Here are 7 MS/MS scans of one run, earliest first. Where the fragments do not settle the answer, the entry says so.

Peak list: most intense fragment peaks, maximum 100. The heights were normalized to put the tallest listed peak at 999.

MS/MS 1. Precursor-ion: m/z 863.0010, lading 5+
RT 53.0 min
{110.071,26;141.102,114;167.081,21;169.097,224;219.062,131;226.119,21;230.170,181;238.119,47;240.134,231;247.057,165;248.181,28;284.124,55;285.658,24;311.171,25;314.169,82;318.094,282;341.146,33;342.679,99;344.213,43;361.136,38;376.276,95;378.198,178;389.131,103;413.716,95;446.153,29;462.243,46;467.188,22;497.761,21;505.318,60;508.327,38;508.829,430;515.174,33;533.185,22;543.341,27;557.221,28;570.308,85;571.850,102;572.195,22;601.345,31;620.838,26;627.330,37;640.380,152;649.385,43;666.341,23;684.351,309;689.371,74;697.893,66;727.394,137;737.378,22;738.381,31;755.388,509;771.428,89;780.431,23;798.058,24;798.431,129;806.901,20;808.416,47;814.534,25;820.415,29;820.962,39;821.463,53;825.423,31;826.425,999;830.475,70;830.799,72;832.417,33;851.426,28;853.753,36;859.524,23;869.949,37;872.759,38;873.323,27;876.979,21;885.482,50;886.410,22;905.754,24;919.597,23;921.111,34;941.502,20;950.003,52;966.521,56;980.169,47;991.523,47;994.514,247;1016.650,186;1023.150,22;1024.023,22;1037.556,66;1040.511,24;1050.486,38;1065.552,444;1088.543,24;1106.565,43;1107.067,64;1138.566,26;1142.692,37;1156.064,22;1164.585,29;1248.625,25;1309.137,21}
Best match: (tmt)-GGPEGGAAPAAPC(mmts)AAGS(ph)GPADTEM(ox)EEVFDHGSPGK(tmt)Q(deam)K(tmt) [probable]
Identified fragments: 110.07 -> immonium H; 141.10 -> internal AP-CO; 169.10 -> internal AP; 219.06 -> internal PC(mmts)-CO; 226.12 -> internal GPA; 230.17 -> intact tag; 240.13 -> internal AAP; 247.06 -> internal PC(mmts); 284.12 -> internal GPE; 311.17 -> internal AAPA; 318.09 -> internal APC(mmts); 341.15 -> internal GPEG; 344.21 -> b2; 376.28 -> y1; 389.13 -> internal AAPC(mmts); 446.15 -> internal PC(mmts)AAG; 505.32 -> y2; 508.83 -> y5++; 543.34 -> y6-H2O++; 557.22 -> internal PAAPC(mmts)A; 570.31 -> b4; 571.85 -> y7-H2O++; 627.33 -> b5; 640.38 -> y8-H2O++; 649.39 -> y8++; 666.34 -> b6-H2O; 684.35 -> b6; 697.89 -> y9-H2O++; 727.39 -> a7; 737.38 -> b7-H2O; 755.39 -> b7; 771.43 -> y10-H2O++; 780.43 -> y10++; 798.43 -> a8; 808.42 -> b8-H2O; 820.96 -> y11-H2O++; 821.46 -> y11-H2O++ isotope; 826.43 -> b8; 885.48 -> y12-H2O++; 919.60 -> y4; 950.00 -> y13-H2O++; 966.52 -> a10; 994.51 -> b10; 1016.65 -> y5; 1024.02 -> y14-NH3++; 1037.56 -> a11; 1065.55 -> b11; 1088.54 -> y15-NH3++; 1138.57 -> y16-H2O++; 1142.69 -> y7-H2O; 1309.14 -> y20-NH3++

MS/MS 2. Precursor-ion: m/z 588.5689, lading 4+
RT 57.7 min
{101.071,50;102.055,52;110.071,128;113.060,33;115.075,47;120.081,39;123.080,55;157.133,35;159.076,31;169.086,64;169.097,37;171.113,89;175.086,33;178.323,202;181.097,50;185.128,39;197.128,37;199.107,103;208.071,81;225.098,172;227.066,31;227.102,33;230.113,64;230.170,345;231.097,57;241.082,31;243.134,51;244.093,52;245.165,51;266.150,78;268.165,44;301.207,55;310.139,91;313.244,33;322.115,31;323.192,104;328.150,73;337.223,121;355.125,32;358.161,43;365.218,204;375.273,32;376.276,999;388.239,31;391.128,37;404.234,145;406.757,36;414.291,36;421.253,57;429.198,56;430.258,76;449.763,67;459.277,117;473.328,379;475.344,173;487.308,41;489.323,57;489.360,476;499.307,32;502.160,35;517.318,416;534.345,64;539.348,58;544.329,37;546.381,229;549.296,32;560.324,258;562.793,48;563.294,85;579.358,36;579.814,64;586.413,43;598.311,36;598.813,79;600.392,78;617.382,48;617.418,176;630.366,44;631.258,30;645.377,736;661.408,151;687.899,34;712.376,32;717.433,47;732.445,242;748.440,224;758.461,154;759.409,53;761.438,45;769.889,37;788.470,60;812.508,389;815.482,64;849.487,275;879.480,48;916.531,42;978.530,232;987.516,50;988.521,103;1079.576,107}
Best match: (tmt)-SSIQITGALEDQM(ox)N(deam)QLK(tmt) [confident]
Identified fragments: 101.07 -> immonium Q; 102.06 -> immonium E; 230.11 -> internal TGA; 230.17 -> intact tag; 358.16 -> internal LED; 376.28 -> y1; 391.13 -> internal DQM(ox); 404.23 -> b2; 429.20 -> internal ALED; 489.32 -> a3; 489.36 -> y2; 499.31 -> b3-H2O; 517.32 -> b3; 600.39 -> y3-NH3; 617.38 -> a4; 617.42 -> y3; 645.38 -> b4; 732.45 -> y4; 758.46 -> b5; 815.48 -> y5-CH4SO; 879.48 -> y5; 916.53 -> b7

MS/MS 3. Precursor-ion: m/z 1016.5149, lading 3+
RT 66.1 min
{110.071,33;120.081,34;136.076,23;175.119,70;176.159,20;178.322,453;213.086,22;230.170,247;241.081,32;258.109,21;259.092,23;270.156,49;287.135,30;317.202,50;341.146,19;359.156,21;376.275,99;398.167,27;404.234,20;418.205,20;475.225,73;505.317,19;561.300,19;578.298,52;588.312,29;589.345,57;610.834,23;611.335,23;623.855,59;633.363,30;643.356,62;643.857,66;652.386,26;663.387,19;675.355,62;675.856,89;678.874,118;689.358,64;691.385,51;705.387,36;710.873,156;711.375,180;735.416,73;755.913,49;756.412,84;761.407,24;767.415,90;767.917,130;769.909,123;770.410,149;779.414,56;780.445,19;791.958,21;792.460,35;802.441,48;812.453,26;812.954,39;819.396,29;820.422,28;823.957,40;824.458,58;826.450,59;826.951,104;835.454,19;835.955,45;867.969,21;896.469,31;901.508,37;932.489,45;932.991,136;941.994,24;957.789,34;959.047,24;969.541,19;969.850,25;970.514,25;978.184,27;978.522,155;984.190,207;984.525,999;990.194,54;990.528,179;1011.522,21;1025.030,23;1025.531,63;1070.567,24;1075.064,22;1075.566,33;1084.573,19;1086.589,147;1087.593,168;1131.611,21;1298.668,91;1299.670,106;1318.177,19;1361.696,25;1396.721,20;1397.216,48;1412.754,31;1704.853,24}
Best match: (tmt)-SSSSLEK(tmt)S(ph)YELPDGQVITIGNER [confident]
Identified fragments: 136.08 -> immonium Y; 175.12 -> y1; 230.17 -> intact tag; 287.14 -> y2-NH3; 317.20 -> b1; 404.23 -> b2; 418.21 -> y3; 475.23 -> y4; 578.30 -> b4; 588.31 -> y5; 589.35 -> b7++; 623.86 -> b8-H3PO4++; 663.39 -> a5; 689.36 -> y6; 691.39 -> b5; 705.39 -> b9-H3PO4++; 769.91 -> b10-H3PO4++; 770.41 -> b10-H3PO4++ isotope; 802.44 -> y7; 820.42 -> b6; 826.45 -> b11-H3PO4++; 826.95 -> b11-H3PO4++ isotope; 901.51 -> y8; 932.49 -> b13-H3PO4++; 1025.03 -> b15-H3PO4++; 1086.59 -> y10; 1087.59 -> y10 isotope; 1298.67 -> y12; 1299.67 -> y12 isotope

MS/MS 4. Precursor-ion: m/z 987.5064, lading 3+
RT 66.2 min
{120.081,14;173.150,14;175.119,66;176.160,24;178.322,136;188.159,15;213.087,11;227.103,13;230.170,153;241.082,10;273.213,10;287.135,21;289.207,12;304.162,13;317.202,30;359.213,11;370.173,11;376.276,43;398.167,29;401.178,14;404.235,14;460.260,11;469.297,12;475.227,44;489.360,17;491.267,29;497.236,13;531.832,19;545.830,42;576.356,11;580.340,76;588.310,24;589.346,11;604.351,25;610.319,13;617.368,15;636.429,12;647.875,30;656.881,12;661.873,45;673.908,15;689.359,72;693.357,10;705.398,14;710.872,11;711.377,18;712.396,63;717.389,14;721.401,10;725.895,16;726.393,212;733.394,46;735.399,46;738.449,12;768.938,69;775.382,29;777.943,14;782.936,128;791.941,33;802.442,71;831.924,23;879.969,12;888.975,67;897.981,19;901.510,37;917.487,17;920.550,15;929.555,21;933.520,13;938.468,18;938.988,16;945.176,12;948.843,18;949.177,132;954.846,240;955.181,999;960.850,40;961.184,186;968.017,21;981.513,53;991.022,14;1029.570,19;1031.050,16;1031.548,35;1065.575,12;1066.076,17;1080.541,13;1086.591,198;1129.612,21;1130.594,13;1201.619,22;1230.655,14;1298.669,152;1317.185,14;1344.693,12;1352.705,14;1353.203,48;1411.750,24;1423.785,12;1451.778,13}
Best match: (tmt)-SSSLEK(tmt)S(ph)YELPDGQVITIGNER [confident]
Identified fragments: 175.12 -> y1; 213.09 -> internal PD; 230.17 -> intact tag; 287.14 -> y2-NH3; 289.21 -> a1; 304.16 -> y2; 317.20 -> b1; 398.17 -> internal PDGQ; 401.18 -> y3-NH3; 404.24 -> b2; 475.23 -> y4; 491.27 -> b3; 497.24 -> internal PDGQV; 545.83 -> b6++; 576.36 -> a4; 580.34 -> b7-H3PO4++; 588.31 -> y5; 604.35 -> b4; 610.32 -> internal PDGQVI; 661.87 -> b8-H3PO4++; 689.36 -> y6; 705.40 -> a5; 726.39 -> b9-H3PO4++; 733.39 -> b5; 775.38 -> b9++; 782.94 -> b10-H3PO4++; 802.44 -> y7; 831.92 -> b10++; 888.98 -> b12-H3PO4++; 901.51 -> y8; 917.49 -> b13-H3PO4++; 954.85 -> p-H3PO4+++; 1029.57 -> y9; 1031.05 -> b15-H3PO4++; 1031.55 -> b15-H3PO4++ isotope; 1065.58 -> y17-H3PO4++; 1066.08 -> y17-H3PO4++ isotope; 1086.59 -> y10; 1201.62 -> y11; 1298.67 -> y12; 1411.75 -> y13; 1451.78 -> b9-H3PO4

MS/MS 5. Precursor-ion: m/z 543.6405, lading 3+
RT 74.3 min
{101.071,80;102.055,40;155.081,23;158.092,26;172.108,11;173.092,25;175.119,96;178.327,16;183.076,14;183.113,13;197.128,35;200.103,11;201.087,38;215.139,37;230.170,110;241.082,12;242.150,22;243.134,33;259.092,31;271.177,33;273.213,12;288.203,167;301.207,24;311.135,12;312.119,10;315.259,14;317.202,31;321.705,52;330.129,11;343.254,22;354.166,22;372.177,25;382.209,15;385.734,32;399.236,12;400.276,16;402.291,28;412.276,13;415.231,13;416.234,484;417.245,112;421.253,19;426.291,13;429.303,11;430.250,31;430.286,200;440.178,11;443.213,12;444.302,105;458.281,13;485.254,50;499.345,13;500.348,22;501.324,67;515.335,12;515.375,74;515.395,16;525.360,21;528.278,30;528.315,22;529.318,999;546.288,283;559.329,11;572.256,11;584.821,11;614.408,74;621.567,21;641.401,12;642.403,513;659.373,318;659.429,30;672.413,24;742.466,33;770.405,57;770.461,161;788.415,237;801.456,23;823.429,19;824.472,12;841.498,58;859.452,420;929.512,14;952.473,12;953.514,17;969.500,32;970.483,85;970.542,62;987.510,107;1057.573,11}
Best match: (tmt)-AN(deam)LLQAEIEELR [confident]
Identified fragments: 101.07 -> immonium Q; 102.06 -> immonium E; 158.09 -> y1-NH3; 172.11 -> internal QA-CO; 173.09 -> internal AE-CO; 175.12 -> y1; 183.08 -> internal AE-H2O; 200.10 -> internal QA; 201.09 -> internal AE; 215.14 -> internal EI-CO; 230.17 -> intact tag; 241.08 -> internal EE-H2O; 242.15 -> internal LQ; 243.13 -> internal EI; 259.09 -> internal EE; 271.18 -> y2-NH3; 273.21 -> a1; 288.20 -> y2; 301.21 -> b1; 354.17 -> internal EIE-H2O; 372.18 -> internal EIE; 399.24 -> y3-H2O; 416.23 -> b2; 417.25 -> y3; 443.21 -> internal AEIE; 485.25 -> y8-H2O++; 501.32 -> a3; 528.28 -> y4-H2O; 529.32 -> b3; 546.29 -> y4; 614.41 -> a4; 642.40 -> b4; 659.37 -> y5; 742.47 -> a5; 770.41 -> y6-H2O; 770.46 -> b5; 788.42 -> y6; 824.47 -> b6-NH3; 841.50 -> b6; 859.45 -> y7; 953.51 -> b7-NH3; 969.50 -> y8-H2O; 970.48 -> y8-NH3; 970.54 -> b7; 987.51 -> y8

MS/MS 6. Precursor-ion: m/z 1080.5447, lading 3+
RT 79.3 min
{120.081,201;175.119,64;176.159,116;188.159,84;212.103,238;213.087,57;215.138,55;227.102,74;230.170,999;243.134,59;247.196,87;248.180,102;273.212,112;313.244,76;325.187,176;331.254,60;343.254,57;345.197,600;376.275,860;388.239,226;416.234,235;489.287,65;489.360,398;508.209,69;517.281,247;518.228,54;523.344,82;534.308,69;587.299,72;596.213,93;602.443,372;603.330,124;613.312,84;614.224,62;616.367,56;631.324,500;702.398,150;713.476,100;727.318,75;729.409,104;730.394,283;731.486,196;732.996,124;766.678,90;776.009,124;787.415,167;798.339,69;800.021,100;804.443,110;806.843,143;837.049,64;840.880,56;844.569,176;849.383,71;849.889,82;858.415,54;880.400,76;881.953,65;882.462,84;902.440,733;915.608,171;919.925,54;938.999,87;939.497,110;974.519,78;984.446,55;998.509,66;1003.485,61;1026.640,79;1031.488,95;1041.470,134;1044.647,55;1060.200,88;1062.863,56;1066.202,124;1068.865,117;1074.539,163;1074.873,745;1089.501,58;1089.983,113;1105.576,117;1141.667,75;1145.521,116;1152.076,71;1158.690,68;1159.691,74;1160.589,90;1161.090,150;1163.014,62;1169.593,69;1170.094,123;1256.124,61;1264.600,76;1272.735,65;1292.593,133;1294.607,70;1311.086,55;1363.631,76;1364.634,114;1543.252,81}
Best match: (tmt)-DATNVGDEGGFAPNILENNEALELLK(tmt) with a calcium ion in place of two protons (+37.947 Da); the site is not settled [probable]
Identified fragments: 120.08 -> immonium F; 212.10 -> internal PN; 215.14 -> internal LE-CO; 230.17 -> intact tag; 243.13 -> internal LE; 325.19 -> internal PNI; 345.20 -> b1; 376.28 -> y1; 388.24 -> a2; 416.23 -> b2; 489.29 -> a3; 489.36 -> y2; 508.21 -> internal NILE(ca); 517.28 -> b3; 602.44 -> y3; 603.33 -> a4; 613.31 -> b4-H2O; 631.32 -> b4; 702.40 -> a5; 713.48 -> y4-H2O; 730.39 -> b5; 731.49 -> y4; 787.42 -> b6; 844.57 -> y5; 881.95 -> y13-NH3++; 902.44 -> b7; 915.61 -> y6; 939.00 -> y14++; 939.50 -> y14++ isotope; 974.52 -> y15++; 1003.49 -> a8; 1026.64 -> y7-H2O; 1031.49 -> b8; 1044.65 -> y7; 1074.54 -> p-H2O+++; 1074.87 -> p-NH3+++; 1141.67 -> y8-NH3; 1145.52 -> b10; 1158.69 -> y8; 1159.69 -> y8 isotope; 1160.59 -> y19-H2O++; 1161.09 -> y19-NH3++; 1169.59 -> y19++; 1170.09 -> y19++ isotope; 1264.60 -> a11; 1272.74 -> y9; 1292.59 -> b11; 1363.63 -> b12; 1364.63 -> b12 isotope

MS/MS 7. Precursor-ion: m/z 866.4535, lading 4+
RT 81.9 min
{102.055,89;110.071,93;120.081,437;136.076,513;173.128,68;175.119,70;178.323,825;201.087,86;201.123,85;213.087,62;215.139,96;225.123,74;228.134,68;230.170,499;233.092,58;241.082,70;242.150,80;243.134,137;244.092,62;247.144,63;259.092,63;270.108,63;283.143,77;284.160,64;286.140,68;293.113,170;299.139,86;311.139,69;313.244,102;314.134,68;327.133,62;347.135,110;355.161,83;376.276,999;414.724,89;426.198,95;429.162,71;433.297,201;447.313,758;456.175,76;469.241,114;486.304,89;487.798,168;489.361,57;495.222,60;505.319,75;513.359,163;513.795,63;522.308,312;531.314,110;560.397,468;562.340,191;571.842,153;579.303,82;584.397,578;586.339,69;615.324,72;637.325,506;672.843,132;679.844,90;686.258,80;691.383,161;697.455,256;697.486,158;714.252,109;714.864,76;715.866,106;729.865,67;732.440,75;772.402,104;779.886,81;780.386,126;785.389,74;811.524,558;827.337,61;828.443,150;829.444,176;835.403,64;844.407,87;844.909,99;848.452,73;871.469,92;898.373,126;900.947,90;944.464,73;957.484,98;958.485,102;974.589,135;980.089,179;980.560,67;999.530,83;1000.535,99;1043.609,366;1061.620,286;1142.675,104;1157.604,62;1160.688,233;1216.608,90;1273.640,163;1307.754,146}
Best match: (tmt)-LGLALNYSVFYYEIQNAPEQAC(mmts)HLAK(tmt) as its M+3 isotope [likely] / (tmt)-LGLALNYSVFYYEIQN(deam)APEQAC(mmts)HLAK(tmt) as its M+2 isotope [unlikely]
Identified fragments, taking the likeliest candidate: 102.06 -> immonium E; 110.07 -> immonium H; 120.08 -> immonium F; 136.08 -> immonium Y; 230.17 -> intact tag; 242.15 -> internal GLA; 355.16 -> internal PEQ; 376.28 -> y1; 426.20 -> internal APEQ; 447.31 -> y2; 456.18 -> internal YYE; 513.36 -> b3; 560.40 -> y3; 584.40 -> b4; 697.46 -> y4; 697.49 -> b5; 811.52 -> b6; 974.59 -> b7; 1043.61 -> b8-H2O; 1061.62 -> b8; 1142.68 -> b9-H2O; 1160.69 -> b9; 1307.75 -> b10

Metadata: The biological material was derived from Mus musculus. Experimental condition: strain: C57BL/6J; material: quadriceps muscle; extract: TiO2 phosphopeptide enrichment (acetyl-lysine flow-through); sex: male; mixed groups: young, aged, aged + Corylin, pooled reference. For digestion, trypsin was used. Mass spectrometer: Orbitrap Fusion Lumos.